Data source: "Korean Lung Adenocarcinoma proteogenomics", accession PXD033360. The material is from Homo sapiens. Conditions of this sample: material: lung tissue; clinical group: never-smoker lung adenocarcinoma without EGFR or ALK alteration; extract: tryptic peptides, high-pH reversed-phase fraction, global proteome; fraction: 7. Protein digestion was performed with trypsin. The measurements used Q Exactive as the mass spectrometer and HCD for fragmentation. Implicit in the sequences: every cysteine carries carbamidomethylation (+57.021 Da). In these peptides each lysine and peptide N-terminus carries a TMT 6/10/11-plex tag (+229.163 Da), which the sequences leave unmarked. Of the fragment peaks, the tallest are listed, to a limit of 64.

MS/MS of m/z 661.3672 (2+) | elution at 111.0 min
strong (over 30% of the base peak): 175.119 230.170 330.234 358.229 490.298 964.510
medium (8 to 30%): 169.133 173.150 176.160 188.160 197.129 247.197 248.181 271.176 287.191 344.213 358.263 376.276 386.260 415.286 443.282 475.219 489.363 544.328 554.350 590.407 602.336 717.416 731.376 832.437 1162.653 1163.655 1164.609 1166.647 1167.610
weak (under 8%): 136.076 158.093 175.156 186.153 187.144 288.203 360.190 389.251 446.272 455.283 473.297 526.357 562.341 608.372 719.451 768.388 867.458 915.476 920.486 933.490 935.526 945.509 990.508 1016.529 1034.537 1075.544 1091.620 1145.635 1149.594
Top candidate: QPVYDTTIR
Posterior probability: 99%
Other possibilities: none
Modifications: only the fixed ones; Chemical formula: C56[13C]4H97N14[15N]O18; Calculated monoisotopic mass: 1320.7241 Da; Error: -3.2 ppm; Backbone bonds with an ion: 8 of 8; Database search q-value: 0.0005; Source protein: Microtubule-actin cross-linking factor 1, isoforms 6/7 (MACF1, O94854); Position in protein: 2732-2740; Organism: Homo sapiens; Order taken from the database: none
Marked peaks:
  136.076 imm Y
  158.093 y1-NH3
  169.133 PV-CO internal
  175.119 y1
  197.129 PV internal
  230.170 intact tag
  271.176 y2-NH3
  288.203 y2
  330.234 a1
  358.229 b1
  360.190 PVY internal
  389.251 y3
  455.283 b2
  475.219 PVYD internal
  490.298 y4
  526.357 a3
  554.350 b3
  717.416 b4
  768.388 y6
  832.437 b5
  867.458 y7
  915.476 b6-H2O
  933.490 b6
  964.510 y8
  1016.529 b7-H2O
  1034.537 b7